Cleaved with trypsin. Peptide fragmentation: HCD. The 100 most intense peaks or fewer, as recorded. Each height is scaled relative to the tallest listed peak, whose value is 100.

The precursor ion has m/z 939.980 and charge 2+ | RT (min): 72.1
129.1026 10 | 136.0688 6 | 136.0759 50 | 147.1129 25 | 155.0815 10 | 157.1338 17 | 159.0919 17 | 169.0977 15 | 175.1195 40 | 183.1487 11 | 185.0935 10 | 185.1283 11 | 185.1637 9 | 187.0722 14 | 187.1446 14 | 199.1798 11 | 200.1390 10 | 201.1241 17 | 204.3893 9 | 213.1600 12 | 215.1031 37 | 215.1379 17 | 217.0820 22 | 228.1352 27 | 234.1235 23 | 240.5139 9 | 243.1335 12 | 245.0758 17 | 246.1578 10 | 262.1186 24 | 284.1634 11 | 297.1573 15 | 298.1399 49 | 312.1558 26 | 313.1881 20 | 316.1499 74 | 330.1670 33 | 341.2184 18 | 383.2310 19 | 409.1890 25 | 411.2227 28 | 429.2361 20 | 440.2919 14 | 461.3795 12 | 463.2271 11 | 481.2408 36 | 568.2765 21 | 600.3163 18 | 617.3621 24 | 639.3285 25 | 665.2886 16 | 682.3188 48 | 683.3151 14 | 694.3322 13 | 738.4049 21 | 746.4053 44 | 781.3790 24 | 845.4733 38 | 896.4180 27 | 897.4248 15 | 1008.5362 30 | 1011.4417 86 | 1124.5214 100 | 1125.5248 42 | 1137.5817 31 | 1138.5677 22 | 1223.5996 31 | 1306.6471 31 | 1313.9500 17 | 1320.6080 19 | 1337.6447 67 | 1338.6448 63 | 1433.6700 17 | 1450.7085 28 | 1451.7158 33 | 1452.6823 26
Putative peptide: VDTLLNVLDDVNSGNYK (0.99)
Formula: C81H131N21O30
Theoretical neutral mass: 1877.9371 Da
Observed mass: 1877.945 Da
Residues whose order the peaks leave open: V1-D2, G14-Y16
Peak annotations: 129.10 = y1-H2O, 136.08 = Y immonium, 147.11 = y1, 185.16 = internal-VL-CO, 187.14 = internal-TL-CO, 200.14 = internal-LN-CO, 213.16 = internal-VL, 215.10 = b2, 215.14 = internal-TL, 217.08 = internal-DT, 228.14 = internal-LN, 298.14 = b3-H2O, 312.16 = internal-DTL-H2O, 316.15 = b3, 330.17 = internal-DTL, 341.22 = internal-LLN, 411.22 = b4-H2O, 429.24 = b4, 481.24 = y4, 568.28 = y5, 639.33 = b6-NH3, 665.29 = y6-NH3, 682.32 = y6, 738.40 = b7-NH3, 781.38 = y7, 896.42 = y8, 897.42 = y8 13C, 1011.44 = y9, 1124.52 = y10, 1125.52 = y10 13C, 1223.60 = y11, 1320.61 = y12-NH3, 1337.64 = y12, 1338.64 = y12 13C, 1433.67 = y13-NH3, 1450.71 = y13, 1451.72 = y13 13C